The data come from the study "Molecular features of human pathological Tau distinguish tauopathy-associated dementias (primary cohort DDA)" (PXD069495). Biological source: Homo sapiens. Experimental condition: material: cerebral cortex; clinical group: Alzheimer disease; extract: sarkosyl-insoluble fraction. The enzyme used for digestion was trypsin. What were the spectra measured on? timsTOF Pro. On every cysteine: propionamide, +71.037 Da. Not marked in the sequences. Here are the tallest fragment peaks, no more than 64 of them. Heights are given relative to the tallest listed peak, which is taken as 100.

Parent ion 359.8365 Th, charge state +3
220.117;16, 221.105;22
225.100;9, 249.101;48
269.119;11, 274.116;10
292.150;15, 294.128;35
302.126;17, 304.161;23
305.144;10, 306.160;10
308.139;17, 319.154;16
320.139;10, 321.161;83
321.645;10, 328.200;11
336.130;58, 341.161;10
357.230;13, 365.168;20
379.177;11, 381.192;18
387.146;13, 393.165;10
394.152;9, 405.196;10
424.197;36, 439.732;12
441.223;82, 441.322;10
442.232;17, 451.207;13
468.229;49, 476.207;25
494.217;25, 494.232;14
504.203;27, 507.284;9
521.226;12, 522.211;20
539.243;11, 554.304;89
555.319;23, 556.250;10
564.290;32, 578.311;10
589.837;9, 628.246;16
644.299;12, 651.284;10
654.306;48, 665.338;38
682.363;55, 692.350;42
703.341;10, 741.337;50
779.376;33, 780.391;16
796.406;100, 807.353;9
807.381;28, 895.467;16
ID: AQHSWFCK, 95%
Mods: only the fixed ones
Elemental formula: C49H68N14O12S
Theoretical neutral mass: 1076.4862 Da
Intensity explained: 21%
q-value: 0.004
From protein: PHD finger protein 24 (PHF24, Q9UPV7)
Position in protein: 319-326
Neutral mass: 1076.488 Da
Annotated peaks: 321.161 [y2], 468.229 [y3], 654.306 [y4], 741.337 [y5], 424.197 [b4], 379.177 [b6++], 451.207 [y3-NH3], 319.154 [b3-H2O], 320.139 [b3-NH3], 539.243 [QHSW internal]